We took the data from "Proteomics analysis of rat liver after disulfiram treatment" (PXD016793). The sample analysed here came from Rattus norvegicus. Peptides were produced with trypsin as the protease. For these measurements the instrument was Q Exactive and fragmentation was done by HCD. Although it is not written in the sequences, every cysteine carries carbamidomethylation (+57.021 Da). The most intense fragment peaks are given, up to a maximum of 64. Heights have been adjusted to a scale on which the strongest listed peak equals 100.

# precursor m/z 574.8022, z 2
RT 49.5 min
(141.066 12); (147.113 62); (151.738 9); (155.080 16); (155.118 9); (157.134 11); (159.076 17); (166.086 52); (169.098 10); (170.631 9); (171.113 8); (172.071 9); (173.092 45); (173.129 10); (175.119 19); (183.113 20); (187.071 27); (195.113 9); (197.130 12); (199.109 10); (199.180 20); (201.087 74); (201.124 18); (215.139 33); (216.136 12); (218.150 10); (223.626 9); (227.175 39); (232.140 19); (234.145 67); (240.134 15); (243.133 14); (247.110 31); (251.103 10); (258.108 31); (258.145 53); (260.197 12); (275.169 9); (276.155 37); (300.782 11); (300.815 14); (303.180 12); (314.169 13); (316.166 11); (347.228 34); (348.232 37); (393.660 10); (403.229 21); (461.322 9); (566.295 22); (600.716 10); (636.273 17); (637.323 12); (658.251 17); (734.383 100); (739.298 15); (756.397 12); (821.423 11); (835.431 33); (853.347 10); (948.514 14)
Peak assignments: 734.383: y7 | 201.087: b2 | 147.113: y1 | 258.145: y2-NH3 | 173.092: a2 | 835.431: y8 | 566.295: y5 | 403.229: y4 | 948.514: y9 | 314.169: b3 | 637.323: y6 | 275.169: y2
Best hit: AEITPAYGAQK
Match confidence: confident
Mods: none | Elemental formula: C51H81N13O17 | Bond coverage: 8 of 10 | Protein's organism: Rattus norvegicus